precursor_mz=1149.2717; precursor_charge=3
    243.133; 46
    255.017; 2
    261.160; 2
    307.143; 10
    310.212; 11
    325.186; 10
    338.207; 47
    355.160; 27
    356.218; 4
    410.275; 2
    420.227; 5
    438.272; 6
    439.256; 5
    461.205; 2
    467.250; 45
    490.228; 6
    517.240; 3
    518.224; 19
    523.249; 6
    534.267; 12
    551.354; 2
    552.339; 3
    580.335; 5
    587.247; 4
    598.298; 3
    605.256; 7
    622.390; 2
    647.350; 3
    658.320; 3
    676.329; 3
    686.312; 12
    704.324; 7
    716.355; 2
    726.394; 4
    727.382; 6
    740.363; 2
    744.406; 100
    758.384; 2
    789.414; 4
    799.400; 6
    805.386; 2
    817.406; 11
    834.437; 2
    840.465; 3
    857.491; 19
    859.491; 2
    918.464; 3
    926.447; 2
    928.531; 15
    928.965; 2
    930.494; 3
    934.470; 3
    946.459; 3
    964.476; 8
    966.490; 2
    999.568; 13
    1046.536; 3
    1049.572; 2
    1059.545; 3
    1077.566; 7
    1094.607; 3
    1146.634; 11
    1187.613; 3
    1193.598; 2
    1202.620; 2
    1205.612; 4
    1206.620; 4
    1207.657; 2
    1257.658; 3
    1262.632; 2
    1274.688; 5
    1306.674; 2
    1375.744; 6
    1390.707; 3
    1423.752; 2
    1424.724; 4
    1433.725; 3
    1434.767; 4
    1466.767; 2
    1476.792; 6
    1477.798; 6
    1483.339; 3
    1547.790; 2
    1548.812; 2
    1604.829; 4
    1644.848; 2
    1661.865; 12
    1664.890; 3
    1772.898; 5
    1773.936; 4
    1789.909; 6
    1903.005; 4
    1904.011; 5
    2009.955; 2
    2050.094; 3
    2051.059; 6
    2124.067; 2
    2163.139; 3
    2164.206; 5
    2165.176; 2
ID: [Gln->pyro-Glu]-QLLEIPQEYSVLFLQGGATTQFAALPLNLC[Carbamidomethyl]K
Conf.: high, 99%
Molecular formula: C159H249N37O46S
Stretches of unproven order: Q1-L3, P6-E8, Y9-V11, G17-A18, C30-K31
Fragment assignments: y2 = 307.143; y3 = 420.227; y4 = 534.267; y5 = 647.350; y6 = 744.406; y7 = 857.491; y8 = 928.531; y9 = 999.568; y10 = 1146.634; y11 = 1274.688; y12 = 1375.744; y13 = 1476.792; y15 = 1604.829; y16 = 1661.865; y17 = 1789.909; y18 = 1903.005; y19 = 2050.094; y20 = 2163.139; y26^2+ = 1433.725; b3 = 338.207; b4 = 467.250; b5 = 580.335; b8 = 934.470; y4-NH3 = 517.240; y6-NH3 = 727.382; y7-NH3 = 840.465; y11-NH3 = 1257.658; y16-NH3 = 1644.848; y17-NH3 = 1772.898; y26-H2O^2+ = 1424.724; a3 = 310.212; a4 = 439.256; a5 = 552.339; LE internal = 243.133; LF internal = 261.160; PLN internal = 325.186; PQE internal = 355.160; LLE internal = 356.218; LPLN internal = 438.272; PQEY internal = 518.224; PLNLC[Carbamidomethyl] internal = 598.298; PQEYS internal = 605.256; PQEYSV internal = 704.324; y13 isotope = 1477.798; y18 isotope = 1904.011

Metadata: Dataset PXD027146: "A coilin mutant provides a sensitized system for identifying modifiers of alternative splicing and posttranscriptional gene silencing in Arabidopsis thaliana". Taxonomy: Arabidopsis thaliana. Sample details: strain: Col-0; material: seedlings; time: 2 weeks old. The proteins underwent trypsin digestion. How were the spectra acquired? On Q Exactive, using HCD.